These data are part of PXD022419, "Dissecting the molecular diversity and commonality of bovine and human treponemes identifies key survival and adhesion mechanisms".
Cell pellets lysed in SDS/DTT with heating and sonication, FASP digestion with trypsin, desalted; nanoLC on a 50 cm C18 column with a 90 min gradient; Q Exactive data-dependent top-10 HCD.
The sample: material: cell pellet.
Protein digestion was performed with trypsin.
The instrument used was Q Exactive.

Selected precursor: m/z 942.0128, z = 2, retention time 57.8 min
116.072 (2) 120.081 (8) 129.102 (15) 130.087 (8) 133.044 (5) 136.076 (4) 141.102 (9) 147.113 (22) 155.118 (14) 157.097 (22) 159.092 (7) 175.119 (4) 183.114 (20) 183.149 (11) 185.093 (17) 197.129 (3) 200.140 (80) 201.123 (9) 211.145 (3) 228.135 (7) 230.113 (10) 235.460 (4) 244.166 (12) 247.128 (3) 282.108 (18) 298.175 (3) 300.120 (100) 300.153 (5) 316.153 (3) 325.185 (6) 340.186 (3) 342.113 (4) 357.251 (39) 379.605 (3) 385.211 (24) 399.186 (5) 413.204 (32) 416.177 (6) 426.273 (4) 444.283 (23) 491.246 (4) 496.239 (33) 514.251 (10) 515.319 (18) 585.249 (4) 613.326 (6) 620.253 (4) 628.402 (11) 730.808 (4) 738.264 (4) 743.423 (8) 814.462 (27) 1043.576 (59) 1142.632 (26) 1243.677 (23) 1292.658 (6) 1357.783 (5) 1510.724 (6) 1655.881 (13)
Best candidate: NLPSDLTVTQADIASPIK
Chance of being right: 99%
Not ruled out: n/a
Mods: none
Share of listed intensity explained: 78%
Protein: Uncharacterized protein (HMPREF9195_01999, A0AA87TE66)
Position in protein: 197-214
Peak labels:
- 129.102: y(1)-H2O
- 130.087: y(1)-NH3
- 147.113: y(1)
- 157.097: PS-CO internal
- 183.114: TV-H2O internal
- 183.149: LP-CO internal
- 185.093: PS internal
- 200.140: a(2)
- 201.123: TV internal
- 211.145: LP internal
- 228.135: b(2)
- 230.113: TQ internal
- 282.108: PSD-H2O internal
- 298.175: LPS internal
- 300.120: PSD internal
- 300.153: ADI internal
- 316.153: SDL internal
- 325.185: b(3)
- 357.251: y(3)
- 413.204: LPSD internal
- 416.177: TQAD internal
- 426.273: y(4)-H2O
- 444.283: y(4)
- 514.251: PSDLT internal
- 515.319: y(5)
- 628.402: y(6)
- 743.423: y(7)
- 814.462: y(8)
- 1043.576: y(10)
- 1142.632: y(11)
- 1243.677: y(12)
- 1655.881: y(16)